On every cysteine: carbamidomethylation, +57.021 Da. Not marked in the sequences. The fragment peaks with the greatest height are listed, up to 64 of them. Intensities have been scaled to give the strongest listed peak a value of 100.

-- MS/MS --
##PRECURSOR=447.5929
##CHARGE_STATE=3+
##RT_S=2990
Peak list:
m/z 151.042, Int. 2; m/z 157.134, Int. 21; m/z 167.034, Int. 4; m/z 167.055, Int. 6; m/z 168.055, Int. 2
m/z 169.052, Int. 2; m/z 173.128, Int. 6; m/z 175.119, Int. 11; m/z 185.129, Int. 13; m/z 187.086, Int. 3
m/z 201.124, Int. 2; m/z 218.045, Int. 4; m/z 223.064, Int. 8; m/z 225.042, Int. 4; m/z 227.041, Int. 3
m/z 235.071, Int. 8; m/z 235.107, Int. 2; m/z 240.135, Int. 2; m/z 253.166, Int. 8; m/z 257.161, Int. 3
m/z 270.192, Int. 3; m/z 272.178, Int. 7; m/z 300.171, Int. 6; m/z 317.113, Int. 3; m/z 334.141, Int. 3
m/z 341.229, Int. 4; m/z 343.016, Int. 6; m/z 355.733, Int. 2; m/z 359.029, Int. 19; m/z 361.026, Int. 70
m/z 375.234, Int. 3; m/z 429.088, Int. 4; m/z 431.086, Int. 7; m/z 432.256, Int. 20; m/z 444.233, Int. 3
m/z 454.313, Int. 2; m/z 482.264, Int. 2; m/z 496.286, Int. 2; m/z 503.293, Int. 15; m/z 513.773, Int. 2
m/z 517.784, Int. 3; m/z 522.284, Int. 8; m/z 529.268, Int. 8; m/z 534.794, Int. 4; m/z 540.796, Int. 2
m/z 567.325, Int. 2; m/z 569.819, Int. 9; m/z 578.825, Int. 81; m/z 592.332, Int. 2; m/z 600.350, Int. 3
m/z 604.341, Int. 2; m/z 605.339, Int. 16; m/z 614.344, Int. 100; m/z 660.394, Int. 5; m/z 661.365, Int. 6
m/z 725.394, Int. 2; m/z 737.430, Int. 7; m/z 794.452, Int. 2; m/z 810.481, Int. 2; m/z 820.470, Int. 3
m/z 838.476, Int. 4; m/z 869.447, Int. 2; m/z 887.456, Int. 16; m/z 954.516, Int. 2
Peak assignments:
614.344 y12^2
578.825 y11^2
157.134 a2
432.256 y4
605.339 y12-18^2
887.456 y9
503.293 y5
185.129 b2
175.119 y1
569.819 y11-18^2
522.284 y10^2
737.430 b7
173.128 internal TV-28
661.365 y7
341.229 internal ALR
838.476 b8
257.161 y2-17
820.470 b8-18
270.192 internal LR
375.234 y3
444.233 y9^2
869.447 y9-18
604.341 y6
810.481 a8
513.773 y10-17^2
454.313 b4
496.286 internal LRPE
201.124 internal TV
Interpretation: LALRPEGTAGTVR [0.99]
Backbone bonds with an ion: 10 of 12 | Stretches of unproven order: P5-E6, T11-V12

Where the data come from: Origin (species): Aquifex aeolicus. Experimental condition: strain: VF5; material: cells; medium: SME mineral medium with H2/CO2 and thiosulfate; time: late exponential phase; extract: soluble fraction. The proteins had been digested by trypsin. How were the spectra acquired? On Q Exactive, using HCD.